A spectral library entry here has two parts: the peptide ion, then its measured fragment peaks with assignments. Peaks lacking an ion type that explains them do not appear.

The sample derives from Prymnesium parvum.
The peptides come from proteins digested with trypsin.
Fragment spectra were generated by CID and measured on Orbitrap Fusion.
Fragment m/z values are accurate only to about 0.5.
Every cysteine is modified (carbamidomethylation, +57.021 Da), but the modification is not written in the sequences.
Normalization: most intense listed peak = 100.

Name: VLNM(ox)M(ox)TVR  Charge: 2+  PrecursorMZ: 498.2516
```text
[175.06, 24.7%] [y(1)]
[185.26, 38.9%] [a(2)]
[213.12, 27.4%] [b(2)]
[274.24, 4.5%] [y(2)]
[327.38, 5.4%] [b(3)]
[375.31, 11.2%] [y(3)]
[392.17, 70.5%] [y(6)++]
[448.63, 20.3%] [y(7)++]
[456.29, 4.1%] [b(4)-H2O]
[489.25, 70.7%] [precursor-H2O++]
[522.27, 7.7%] [y(4)]
[621.30, 7.4%] [b(5)]
[669.19, 7.1%] [y(5)]
[765.35, 6.8%] [y(6)-H2O]
[783.38, 100.0%] [y(6)]
[821.32, 7.4%] [b(7)]
[896.52, 4.7%] [y(7)]
```
Posterior probability: 0.99

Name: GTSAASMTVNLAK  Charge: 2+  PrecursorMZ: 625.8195
```text
[299.11, 9.7%] [b(4)-H2O]
[331.26, 9.8%] [y(3)]
[370.15, 9.5%] [b(5)-H2O]
[388.19, 11.8%] [b(5)]
[428.21, 7.4%] [y(4)-NH3]
[445.31, 16.7%] [y(4)]
[457.28, 10.2%] [b(6)-H2O]
[475.22, 5.2%] [b(6)]
[537.78, 9.1%] [y(11)-H2O++]
[544.37, 13.1%] [y(5)]
[588.29, 8.0%] [b(7)-H2O]
[597.26, 9.1%] [y(12)++]
[606.23, 11.7%] [b(7)]
[616.73, 100.0%] [precursor-H2O++]
[645.41, 25.4%] [y(6)]
[758.51, 3.2%] [y(7)-H2O]
[776.47, 22.5%] [y(7)]
[788.32, 8.1%] [b(9)-H2O]
[806.32, 10.0%] [b(9)]
[845.55, 3.3%] [y(8)-H2O]
[863.54, 42.2%] [y(8)]
[920.34, 4.5%] [b(10)]
[934.51, 18.5%] [y(9)]
[1015.52, 4.7%] [b(11)-H2O]
[1033.51, 7.4%] [b(11)]
[1104.52, 4.2%] [b(12)]
```
Posterior probability: 0.99

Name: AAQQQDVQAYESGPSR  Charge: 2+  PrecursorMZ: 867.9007
```text
[503.32, 43.4%] [y(5)]
[632.30, 96.3%] [y(6)]
[723.26, 28.7%] [b(7)-H2O]
[741.51, 21.0%] [b(7)]
[795.29, 36.7%] [y(7)]
[940.32, 37.3%] [b(9)]
[977.46, 15.4%] [y(9)-NH3]
[994.47, 100.0%] [y(9)]
[1086.45, 20.3%] [b(10)-NH3]
[1103.53, 23.8%] [b(10)]
[1208.45, 30.4%] [y(11)]
[1232.65, 42.6%] [b(11)]
[1319.60, 18.8%] [b(12)]
[1359.52, 19.3%] [b(13)-NH3]
[1376.70, 31.0%] [b(13)]
```
Posterior probability: 0.99

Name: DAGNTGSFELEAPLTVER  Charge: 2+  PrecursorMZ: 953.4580
```text
[304.21, 11.4%] [y(2)]
[403.16, 10.8%] [y(3)]
[442.26, 8.0%] [b(5)-NH3]
[504.33, 11.1%] [y(4)]
[603.48, 10.2%] [b(7)]
[714.59, 100.0%] [y(6)]
[733.24, 11.9%] [b(8)-NH3]
[785.47, 97.1%] [y(7)]
[786.62, 21.6%] [y(7) M+1]
[896.43, 10.3%] [y(8)-H2O or y(17)++]
[914.50, 42.9%] [y(8)]
[944.54, 21.7%] [precursor-H2O++]
[974.45, 13.3%] [b(10)-H2O]
[992.32, 13.0%] [b(10)]
[1027.46, 27.4%] [y(9)]
[1103.42, 16.2%] [b(11)-H2O]
[1121.40, 22.4%] [b(11)]
[1122.37, 7.6%] [b(11) M+1]
[1156.48, 19.2%] [y(10)]
[1174.40, 14.9%] [b(12)-H2O]
[1192.66, 20.5%] [b(12)]
[1193.51, 9.4%] [b(12) M+1]
[1303.77, 14.6%] [y(11)]
[1385.60, 11.8%] [b(14)-NH3]
[1447.87, 13.7%] [y(13)]
```
Posterior probability: 0.99

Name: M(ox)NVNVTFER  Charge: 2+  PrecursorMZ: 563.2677
```text
[262.10, 72.5%] [b(2)]
[304.20, 32.6%] [y(2)]
[361.18, 32.6%] [b(3)]
[534.22, 10.4%] [y(4)-H2O]
[552.28, 50.1%] [y(4)]
[554.07, 100.0%] [precursor-H2O++]
[557.31, 15.2%] [b(5)-NH3]
[651.42, 11.1%] [y(5)]
[765.54, 48.4%] [y(6)]
```
Posterior probability: 0.99

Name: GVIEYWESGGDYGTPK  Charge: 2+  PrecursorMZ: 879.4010
```text
[345.22, 30.2%] [y(3)]
[399.15, 18.9%] [b(4)]
[562.33, 38.6%] [b(5)]
[737.32, 36.6%] [y(7)]
[748.52, 27.9%] [b(6)]
[794.36, 77.8%] [y(8)]
[870.46, 100.0%] [precursor-H2O++]
[964.51, 46.7%] [b(8)]
[1010.51, 51.5%] [y(10)]
[1175.59, 19.1%] [b(11)-H2O]
[1196.49, 93.1%] [y(11)]
[1356.63, 32.1%] [b(12)]
[1359.74, 37.4%] [y(12)]
[1496.70, 23.9%] [b(14)-H2O]
[1514.59, 92.7%] [b(14)]
```
Posterior probability: 0.99